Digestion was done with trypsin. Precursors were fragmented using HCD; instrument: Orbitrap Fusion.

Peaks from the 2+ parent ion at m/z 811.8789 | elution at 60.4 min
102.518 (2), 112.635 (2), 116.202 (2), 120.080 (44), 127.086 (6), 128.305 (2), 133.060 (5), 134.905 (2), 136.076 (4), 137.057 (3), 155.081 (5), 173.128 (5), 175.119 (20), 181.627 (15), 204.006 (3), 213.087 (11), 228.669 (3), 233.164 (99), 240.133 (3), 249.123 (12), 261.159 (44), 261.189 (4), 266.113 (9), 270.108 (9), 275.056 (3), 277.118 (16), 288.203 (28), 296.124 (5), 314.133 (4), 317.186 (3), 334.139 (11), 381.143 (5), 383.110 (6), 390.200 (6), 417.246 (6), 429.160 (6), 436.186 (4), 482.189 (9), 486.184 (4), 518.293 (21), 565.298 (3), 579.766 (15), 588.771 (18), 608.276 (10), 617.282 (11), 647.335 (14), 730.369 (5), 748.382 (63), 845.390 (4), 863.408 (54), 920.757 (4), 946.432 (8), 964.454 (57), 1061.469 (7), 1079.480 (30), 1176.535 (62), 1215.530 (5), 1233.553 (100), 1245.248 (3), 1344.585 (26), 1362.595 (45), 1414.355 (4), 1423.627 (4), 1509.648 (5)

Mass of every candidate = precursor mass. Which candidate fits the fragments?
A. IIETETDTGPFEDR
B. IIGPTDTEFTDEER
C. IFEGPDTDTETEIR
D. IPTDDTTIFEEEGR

Answer: C
b and y ions with a match: 2 for A, 2 for B, 16 for C and 2 for D.

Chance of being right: 99%
Interpreted peaks:
ion	m/z
y11+	1233.553
a2+	233.164
y6+	748.382
y10+	1176.535
y8+	964.454
y7+	863.408
y12+	1362.595
Imm-F	120.080
b2+	261.159
y9+	1079.480
y2+	288.203
y12-H2O+	1344.585
y4+	518.293
y1+	175.119
y10++	588.771
FE internal	277.118
y10-H2O++	579.766
y5+	647.335
FE-CO internal	249.123
PD internal	213.087
FEG internal	334.139
y11++	617.282
y11-H2O++	608.276
GPD internal	270.108
y9-H2O+	1061.469
b3+	390.200
PDTD internal	429.160
GP-CO internal	127.086
y3+	417.246
y6-H2O+	730.369
GP internal	155.081
PDT-H2O internal	296.124
y7-H2O+	845.390
PDT internal	314.133